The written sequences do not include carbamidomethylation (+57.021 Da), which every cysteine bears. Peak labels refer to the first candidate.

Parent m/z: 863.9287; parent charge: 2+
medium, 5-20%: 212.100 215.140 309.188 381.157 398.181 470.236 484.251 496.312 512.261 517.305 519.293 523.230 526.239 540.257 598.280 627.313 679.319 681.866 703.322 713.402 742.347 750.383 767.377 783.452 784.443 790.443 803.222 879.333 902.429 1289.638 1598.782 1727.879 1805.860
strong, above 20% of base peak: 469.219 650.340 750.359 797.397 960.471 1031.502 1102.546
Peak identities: 650.340 is y6; 797.397 is y7 +F; 960.471 is y8 +Y; 1031.502 is y9 +A; 1102.546 is y10 +A; 750.359 is y13++ +PNW; 1598.782 is y14 +V; 767.377 is b8; 517.305 is y5-H2O; 679.319 is b7-NH3; 215.140 is int. TL; 398.181 is int. PNW; 469.219 is int. PNWA; 540.257 is int. PNWAA; 703.322 is int. PNWAAY
Likeliest peptide: GAVPNWAAYFDTLSSK, highly likely, 90%
Modified residues: none; Precursor error: +3.8 ppm; Bond coverage: 7 of 15; Protein: Stress response protein ish1 (ish1, Q9Y7X6); Order not fixed by the main ion series: G1-A2, P4-W6, D11-K16

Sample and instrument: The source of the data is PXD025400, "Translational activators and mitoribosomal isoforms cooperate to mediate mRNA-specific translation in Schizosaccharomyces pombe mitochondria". The specimen is from Schizosaccharomyces pombe 927. Experimental condition: material: mitochondria; extract: anti-cMyc immunoprecipitate. Proteolytic enzyme: trypsin. The spectra were recorded on timsTOF Pro.